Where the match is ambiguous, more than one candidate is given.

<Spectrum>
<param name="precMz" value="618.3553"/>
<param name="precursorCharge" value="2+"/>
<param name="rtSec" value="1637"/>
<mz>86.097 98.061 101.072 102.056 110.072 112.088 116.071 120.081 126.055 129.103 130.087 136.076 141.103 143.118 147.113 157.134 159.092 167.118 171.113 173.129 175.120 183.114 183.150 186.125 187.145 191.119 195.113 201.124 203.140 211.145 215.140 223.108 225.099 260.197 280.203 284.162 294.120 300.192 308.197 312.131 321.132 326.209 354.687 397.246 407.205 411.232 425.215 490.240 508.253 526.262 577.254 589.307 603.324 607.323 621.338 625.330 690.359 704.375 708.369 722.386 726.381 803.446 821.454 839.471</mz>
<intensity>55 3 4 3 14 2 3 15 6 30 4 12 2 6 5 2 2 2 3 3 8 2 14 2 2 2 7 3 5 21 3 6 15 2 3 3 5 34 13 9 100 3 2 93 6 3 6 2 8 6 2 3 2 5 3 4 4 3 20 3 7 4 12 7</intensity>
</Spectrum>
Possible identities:
#1 SHSITVTLPPLA, probability 99%
Theoretical neutral mass: 1234.6921 Da; Explained intensity: 60%; Protein: 1,4-alpha-glucan branching enzyme GlgB (glgB, A0A0K2GH17); Taxon: Nitrospira moscoviensis; Residues the ladder does not order: S1-H2, L11-A12
What each peak is:
mz,ion
203.140,y2
300.192,y3
397.246,y4
225.099,b2
312.131,b3
425.215,b4
526.262,b5
625.330,b6
726.381,b7
839.471,b8
294.120,b3-H2O
407.205,b4-H2O
508.253,b5-H2O
607.323,b6-H2O
708.369,b7-H2O
354.687,b7-H2O^2
821.454,b8-H2O
411.232,b8-H2O^2
167.118,int(PP-CO)
173.129,int(SI-CO)
183.114,int(SI-H2O)
183.150,int(LP-CO)
187.145,int(IT-CO)
195.113,int(PP)
201.124,int(SI)
211.145,int(LP)
215.140,int(IT)
308.197,int(LPP)
86.097,Imm-L/I
110.072,Imm-H

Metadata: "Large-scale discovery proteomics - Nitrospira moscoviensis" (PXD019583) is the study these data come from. Sample species: Nitrospira moscoviensis. The peptides come from proteins digested with trypsin. What were the spectra measured on? Q Exactive.